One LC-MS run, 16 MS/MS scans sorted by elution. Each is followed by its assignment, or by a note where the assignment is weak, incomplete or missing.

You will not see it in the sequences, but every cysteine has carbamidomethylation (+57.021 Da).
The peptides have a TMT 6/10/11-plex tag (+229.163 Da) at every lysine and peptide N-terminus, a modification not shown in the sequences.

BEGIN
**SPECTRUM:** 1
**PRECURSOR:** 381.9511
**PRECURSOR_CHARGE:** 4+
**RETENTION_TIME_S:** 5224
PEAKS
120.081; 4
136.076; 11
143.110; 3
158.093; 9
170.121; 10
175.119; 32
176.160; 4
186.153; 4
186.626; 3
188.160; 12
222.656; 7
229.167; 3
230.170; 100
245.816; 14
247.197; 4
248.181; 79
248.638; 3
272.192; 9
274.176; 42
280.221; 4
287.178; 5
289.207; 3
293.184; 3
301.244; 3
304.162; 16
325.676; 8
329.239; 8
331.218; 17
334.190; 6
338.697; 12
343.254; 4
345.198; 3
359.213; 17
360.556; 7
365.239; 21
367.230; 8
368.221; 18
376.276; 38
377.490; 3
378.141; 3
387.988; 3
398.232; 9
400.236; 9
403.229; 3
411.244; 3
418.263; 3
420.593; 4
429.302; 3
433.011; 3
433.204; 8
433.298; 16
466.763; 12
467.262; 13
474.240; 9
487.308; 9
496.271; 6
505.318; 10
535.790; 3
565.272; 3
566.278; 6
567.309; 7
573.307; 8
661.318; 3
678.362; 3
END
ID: unknown

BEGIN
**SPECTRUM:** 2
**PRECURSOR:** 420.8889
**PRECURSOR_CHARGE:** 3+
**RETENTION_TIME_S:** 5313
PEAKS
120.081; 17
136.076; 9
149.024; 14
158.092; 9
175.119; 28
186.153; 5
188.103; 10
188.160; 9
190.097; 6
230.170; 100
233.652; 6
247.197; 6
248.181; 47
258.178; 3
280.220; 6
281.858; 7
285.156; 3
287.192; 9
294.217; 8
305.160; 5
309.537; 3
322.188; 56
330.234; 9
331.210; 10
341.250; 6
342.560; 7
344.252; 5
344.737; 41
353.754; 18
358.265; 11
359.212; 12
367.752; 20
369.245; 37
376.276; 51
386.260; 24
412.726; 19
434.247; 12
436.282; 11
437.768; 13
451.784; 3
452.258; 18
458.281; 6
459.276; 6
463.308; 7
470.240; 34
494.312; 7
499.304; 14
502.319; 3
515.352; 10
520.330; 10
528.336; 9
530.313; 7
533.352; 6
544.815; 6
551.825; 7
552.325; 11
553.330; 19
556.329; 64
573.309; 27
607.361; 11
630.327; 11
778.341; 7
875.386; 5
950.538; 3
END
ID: RPPEDDFR [likely]
Marked peaks:
ion	m/z
F immonium	120.081
y1-17	158.092
y1	175.119
whole tag	230.170
b2-17^2	233.652
y2-17	305.160
y2	322.188
b5^2	412.726
b6^2	470.240
y6	778.341
y7	875.386

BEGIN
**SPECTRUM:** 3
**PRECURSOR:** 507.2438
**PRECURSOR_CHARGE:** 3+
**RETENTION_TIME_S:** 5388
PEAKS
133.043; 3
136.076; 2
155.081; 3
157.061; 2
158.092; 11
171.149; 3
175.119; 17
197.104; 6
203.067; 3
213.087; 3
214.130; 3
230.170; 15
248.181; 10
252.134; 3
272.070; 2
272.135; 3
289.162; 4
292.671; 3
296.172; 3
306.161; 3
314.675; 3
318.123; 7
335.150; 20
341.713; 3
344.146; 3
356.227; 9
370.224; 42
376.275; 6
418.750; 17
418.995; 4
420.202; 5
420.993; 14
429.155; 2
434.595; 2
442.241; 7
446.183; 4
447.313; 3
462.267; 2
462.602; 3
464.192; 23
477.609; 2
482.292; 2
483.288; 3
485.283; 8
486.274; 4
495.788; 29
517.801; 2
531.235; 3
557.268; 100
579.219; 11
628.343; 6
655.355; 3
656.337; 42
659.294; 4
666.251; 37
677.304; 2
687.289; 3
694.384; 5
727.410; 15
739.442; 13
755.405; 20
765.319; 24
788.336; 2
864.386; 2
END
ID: no confident match

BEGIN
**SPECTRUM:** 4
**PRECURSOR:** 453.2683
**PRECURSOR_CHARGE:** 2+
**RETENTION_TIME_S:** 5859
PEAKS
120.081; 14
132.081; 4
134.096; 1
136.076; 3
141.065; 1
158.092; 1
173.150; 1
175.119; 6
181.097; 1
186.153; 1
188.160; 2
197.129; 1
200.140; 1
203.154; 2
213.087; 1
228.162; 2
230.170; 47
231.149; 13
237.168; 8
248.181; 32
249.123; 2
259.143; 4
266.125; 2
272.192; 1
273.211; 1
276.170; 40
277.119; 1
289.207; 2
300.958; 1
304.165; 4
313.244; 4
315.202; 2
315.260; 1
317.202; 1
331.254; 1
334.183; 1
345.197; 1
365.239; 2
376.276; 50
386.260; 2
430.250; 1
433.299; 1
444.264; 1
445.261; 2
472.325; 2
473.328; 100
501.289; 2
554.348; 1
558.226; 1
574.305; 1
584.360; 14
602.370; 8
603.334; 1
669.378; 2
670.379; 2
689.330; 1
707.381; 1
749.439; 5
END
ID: not identified

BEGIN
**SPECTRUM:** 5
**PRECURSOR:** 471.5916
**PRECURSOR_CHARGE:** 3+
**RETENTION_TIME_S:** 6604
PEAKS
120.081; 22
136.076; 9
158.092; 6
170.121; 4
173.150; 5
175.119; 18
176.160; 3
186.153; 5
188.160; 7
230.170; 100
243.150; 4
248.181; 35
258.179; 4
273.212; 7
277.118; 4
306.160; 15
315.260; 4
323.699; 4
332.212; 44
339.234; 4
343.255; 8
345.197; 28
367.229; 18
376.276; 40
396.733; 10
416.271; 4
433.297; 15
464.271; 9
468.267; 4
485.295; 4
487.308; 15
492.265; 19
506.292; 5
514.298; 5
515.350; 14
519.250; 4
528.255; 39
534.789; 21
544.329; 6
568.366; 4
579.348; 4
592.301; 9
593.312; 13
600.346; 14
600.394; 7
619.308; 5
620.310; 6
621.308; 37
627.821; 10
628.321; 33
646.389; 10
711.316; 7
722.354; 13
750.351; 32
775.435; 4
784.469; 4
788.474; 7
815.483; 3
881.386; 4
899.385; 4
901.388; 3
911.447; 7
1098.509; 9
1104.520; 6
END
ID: DFEEMRK [probable]
Marked peaks:
ion	m/z
F immonium	120.081
whole tag	230.170
y2-17^2	258.179
y3-17^2	323.699
y3^2	332.212
b1	345.197
y1	376.276
y4^2	396.733
a2	464.271
b2	492.265
y2-17	515.350
b6^2	519.250
y6^2	534.789
a3	593.312
b3	621.308
y3-17	646.389
a4	722.354
b4	750.351
y4-17	775.435
b5	881.386

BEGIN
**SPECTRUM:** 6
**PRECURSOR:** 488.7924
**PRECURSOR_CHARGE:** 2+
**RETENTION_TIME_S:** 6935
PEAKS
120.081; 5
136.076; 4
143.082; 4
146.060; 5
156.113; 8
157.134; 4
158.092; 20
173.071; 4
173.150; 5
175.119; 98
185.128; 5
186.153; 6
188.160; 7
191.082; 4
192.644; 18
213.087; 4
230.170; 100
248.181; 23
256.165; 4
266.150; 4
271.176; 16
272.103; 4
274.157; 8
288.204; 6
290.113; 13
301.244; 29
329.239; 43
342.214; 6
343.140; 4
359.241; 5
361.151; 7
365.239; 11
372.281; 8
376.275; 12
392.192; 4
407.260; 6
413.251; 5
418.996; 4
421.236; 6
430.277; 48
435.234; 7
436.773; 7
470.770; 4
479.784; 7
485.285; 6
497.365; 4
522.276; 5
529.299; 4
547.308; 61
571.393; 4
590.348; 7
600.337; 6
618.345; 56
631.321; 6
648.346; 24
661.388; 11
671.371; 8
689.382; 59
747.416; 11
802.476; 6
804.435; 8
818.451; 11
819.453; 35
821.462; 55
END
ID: no peptide assigned

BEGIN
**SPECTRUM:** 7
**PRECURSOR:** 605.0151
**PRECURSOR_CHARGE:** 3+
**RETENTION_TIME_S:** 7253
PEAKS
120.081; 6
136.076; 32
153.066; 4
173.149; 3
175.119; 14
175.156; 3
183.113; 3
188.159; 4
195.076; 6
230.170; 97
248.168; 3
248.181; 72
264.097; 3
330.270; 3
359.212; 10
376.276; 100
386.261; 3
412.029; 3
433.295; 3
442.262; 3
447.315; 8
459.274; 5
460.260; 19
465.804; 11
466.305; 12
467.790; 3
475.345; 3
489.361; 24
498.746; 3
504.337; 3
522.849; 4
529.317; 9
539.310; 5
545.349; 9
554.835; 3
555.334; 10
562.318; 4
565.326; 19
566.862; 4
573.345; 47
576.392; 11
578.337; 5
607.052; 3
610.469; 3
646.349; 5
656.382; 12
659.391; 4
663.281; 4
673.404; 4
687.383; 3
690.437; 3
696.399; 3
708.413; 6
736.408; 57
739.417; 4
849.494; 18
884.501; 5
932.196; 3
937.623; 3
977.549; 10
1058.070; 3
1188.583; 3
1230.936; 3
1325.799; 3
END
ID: unassigned

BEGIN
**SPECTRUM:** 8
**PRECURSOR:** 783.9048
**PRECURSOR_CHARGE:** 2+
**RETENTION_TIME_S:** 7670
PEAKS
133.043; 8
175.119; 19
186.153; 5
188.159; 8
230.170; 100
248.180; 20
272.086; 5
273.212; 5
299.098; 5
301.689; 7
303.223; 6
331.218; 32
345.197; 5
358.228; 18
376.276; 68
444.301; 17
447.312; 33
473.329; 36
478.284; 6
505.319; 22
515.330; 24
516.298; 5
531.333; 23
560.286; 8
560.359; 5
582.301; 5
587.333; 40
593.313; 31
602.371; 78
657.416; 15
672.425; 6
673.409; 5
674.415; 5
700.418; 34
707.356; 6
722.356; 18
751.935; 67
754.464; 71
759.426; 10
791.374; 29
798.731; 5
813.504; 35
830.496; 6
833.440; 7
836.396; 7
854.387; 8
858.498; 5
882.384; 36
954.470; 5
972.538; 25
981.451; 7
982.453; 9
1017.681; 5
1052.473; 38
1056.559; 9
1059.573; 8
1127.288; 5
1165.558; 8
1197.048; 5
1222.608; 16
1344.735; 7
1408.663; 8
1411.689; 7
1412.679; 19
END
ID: DSQFETDIVQR [likely]
Marked peaks:
ion	m/z
y1	175.119
whole tag	230.170
b1	345.197
y4	515.330
b3	560.286
b4	707.356
b5	836.396
b7	1052.473
b8	1165.558
y10	1222.608

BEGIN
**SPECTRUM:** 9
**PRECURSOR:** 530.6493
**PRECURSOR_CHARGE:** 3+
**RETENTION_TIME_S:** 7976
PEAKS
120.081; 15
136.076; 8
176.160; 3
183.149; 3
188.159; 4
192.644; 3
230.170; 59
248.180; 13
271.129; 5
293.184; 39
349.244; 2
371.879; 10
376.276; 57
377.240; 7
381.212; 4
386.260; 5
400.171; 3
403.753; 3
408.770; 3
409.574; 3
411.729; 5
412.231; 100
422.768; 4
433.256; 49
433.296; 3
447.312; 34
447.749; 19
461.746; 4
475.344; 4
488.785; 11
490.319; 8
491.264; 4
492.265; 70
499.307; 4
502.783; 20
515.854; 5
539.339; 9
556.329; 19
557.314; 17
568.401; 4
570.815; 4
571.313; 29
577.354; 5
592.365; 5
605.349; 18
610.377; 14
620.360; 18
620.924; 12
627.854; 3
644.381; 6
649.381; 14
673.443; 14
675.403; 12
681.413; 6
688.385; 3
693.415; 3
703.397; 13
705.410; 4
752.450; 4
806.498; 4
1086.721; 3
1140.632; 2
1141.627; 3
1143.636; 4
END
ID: not identified

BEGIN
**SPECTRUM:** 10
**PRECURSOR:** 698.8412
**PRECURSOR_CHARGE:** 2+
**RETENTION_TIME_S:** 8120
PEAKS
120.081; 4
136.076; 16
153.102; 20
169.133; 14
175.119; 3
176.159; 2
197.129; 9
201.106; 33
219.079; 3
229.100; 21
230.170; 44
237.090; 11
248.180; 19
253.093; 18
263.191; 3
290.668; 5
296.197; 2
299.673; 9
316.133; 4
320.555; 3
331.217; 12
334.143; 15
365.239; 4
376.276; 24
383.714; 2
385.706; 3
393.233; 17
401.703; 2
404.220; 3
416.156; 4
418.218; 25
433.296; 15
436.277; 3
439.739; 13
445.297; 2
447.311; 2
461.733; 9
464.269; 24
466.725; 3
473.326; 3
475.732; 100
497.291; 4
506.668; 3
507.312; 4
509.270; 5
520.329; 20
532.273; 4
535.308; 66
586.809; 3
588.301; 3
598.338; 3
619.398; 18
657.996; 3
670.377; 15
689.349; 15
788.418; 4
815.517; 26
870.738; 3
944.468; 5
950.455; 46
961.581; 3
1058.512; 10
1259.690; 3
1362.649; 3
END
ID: YAAYHDLPMS [likely]
Marked peaks:
ion	m/z
Y immonium	136.076
int(PM-28)	201.106
y2-18	219.079
int(PM)	229.100
whole tag	230.170
y2	237.090
int(HD)	253.093
y3-18	316.133
y3	334.143
a1	365.239
b1	393.233
int(YHD)	416.156
b5^2	418.218
a2	436.277
b2	464.269
b6-18^2	466.725
b6^2	475.732
a3	507.312
b7^2	532.273
b3	535.308
b6	950.455

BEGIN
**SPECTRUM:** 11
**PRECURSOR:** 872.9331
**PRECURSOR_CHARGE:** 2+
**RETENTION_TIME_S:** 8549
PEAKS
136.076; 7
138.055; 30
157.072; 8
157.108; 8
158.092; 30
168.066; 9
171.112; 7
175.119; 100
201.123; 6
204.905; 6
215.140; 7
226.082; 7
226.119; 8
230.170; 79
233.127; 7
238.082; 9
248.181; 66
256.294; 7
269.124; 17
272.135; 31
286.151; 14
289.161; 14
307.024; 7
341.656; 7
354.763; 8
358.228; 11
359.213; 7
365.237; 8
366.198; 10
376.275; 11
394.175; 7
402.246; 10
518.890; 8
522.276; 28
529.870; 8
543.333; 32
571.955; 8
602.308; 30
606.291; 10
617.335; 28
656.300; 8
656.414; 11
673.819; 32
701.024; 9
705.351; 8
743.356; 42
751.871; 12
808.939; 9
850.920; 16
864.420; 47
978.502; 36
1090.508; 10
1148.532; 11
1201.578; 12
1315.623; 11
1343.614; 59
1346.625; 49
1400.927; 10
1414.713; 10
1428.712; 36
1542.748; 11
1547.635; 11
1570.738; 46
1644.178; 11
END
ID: not identified

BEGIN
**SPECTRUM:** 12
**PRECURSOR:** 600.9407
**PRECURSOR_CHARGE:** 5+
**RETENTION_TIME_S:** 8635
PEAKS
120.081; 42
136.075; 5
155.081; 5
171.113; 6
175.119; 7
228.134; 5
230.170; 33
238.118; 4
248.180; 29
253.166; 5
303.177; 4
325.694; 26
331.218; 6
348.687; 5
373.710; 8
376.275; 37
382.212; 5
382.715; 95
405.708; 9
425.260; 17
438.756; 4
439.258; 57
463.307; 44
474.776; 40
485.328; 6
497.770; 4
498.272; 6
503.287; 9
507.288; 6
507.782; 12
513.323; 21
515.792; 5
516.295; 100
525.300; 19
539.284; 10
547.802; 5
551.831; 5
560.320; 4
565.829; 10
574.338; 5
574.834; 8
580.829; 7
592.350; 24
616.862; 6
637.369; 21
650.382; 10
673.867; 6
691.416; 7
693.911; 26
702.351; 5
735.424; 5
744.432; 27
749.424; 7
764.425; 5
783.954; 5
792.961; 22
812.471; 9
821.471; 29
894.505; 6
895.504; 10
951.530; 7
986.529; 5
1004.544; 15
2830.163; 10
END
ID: M(ox)SLHNLATVFGPTLLRPSEVESK [probable]
Marked peaks:
ion	m/z
F immonium	120.081
whole tag	230.170
b4-18^2	348.687
y1	376.275
b5-18^2	405.708
y2	463.307
b7-18^2	497.770
b3-64	513.323
y3-18	574.338
y8^2	580.829
y3	592.350
y9^2	637.369
b4-64	650.382
y4	691.416
y10^2	693.911
y11-18^2	735.424
y11^2	744.432
b5-64	764.425
y12-18^2	783.954
y12^2	792.961
y13-18^2	812.471
y13^2	821.471
y7-18	986.529
y7	1004.544

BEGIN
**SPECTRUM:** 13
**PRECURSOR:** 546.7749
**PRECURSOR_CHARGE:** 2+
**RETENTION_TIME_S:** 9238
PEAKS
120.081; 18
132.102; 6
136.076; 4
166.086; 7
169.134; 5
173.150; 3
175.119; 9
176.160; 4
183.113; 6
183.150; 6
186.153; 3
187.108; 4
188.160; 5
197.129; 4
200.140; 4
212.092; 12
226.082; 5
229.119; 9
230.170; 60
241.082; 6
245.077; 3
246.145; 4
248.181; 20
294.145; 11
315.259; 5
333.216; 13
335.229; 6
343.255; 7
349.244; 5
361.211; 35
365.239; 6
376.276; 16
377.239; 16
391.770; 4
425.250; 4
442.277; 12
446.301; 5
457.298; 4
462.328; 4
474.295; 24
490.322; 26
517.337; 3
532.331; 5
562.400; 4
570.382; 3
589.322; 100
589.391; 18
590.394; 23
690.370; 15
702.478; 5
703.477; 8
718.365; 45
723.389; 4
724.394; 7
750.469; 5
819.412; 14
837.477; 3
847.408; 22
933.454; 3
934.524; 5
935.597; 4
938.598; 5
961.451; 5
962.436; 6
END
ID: MLDEENI [likely]
Marked peaks:
ion	m/z
y1	132.102
y2-17	229.119
whole tag	230.170
y2	246.145
a1	333.216
b1	361.211
a2	446.301
b2	474.295
b3	589.322
a4	690.370
b4	718.365
a5	819.412
b5	847.408
a6	933.454
b6	961.451
Apparently also in the isolation window: FLVIPLGSHPVAR (3+, m/z 545.67): y1 175.119, y4 442.277, b2 490.322, b3 589.391, b4 702.478, y7 723.389

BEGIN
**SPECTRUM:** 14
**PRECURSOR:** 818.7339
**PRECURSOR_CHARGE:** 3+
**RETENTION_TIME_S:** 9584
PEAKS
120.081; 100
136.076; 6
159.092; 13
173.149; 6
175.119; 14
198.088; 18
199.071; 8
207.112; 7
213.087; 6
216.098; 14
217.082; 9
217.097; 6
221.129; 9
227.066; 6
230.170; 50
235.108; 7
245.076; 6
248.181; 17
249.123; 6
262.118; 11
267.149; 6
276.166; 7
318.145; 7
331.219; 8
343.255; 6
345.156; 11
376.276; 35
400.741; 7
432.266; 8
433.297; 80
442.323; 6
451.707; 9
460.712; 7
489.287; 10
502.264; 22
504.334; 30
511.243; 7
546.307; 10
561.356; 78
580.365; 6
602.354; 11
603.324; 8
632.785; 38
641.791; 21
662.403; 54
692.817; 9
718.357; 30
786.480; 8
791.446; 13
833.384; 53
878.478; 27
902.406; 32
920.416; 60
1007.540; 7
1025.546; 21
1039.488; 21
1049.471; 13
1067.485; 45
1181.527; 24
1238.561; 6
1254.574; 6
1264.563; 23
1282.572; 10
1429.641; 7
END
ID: no reliable match

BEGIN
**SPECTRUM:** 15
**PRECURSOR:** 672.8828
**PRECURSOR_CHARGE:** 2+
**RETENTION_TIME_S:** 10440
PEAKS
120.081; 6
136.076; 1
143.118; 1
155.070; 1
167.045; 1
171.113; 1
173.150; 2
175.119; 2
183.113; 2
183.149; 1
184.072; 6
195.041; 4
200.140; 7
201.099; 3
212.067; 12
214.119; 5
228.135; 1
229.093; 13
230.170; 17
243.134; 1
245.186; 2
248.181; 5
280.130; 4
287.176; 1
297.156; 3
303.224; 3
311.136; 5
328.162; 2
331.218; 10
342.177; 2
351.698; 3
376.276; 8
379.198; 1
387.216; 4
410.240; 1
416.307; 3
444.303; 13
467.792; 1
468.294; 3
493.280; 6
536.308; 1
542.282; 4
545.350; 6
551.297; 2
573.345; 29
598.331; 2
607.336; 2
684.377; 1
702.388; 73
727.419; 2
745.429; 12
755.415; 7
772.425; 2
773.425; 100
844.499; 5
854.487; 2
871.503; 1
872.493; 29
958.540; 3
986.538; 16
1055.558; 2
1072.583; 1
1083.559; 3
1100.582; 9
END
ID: unknown

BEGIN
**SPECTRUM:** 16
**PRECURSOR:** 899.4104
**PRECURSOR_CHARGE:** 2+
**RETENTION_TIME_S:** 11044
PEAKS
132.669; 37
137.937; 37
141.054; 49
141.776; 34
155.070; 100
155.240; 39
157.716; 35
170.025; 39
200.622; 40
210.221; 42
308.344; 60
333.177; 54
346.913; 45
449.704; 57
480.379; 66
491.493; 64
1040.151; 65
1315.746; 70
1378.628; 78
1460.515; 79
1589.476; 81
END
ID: unknown

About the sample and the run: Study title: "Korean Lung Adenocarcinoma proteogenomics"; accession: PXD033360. Organism: Homo sapiens. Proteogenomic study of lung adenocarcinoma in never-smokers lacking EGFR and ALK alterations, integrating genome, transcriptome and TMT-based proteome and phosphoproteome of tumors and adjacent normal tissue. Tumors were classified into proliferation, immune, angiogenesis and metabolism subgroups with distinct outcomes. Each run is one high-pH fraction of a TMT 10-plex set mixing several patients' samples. Proteolysis: trypsin. Spectra were recorded on Q Exactive using HCD fragmentation.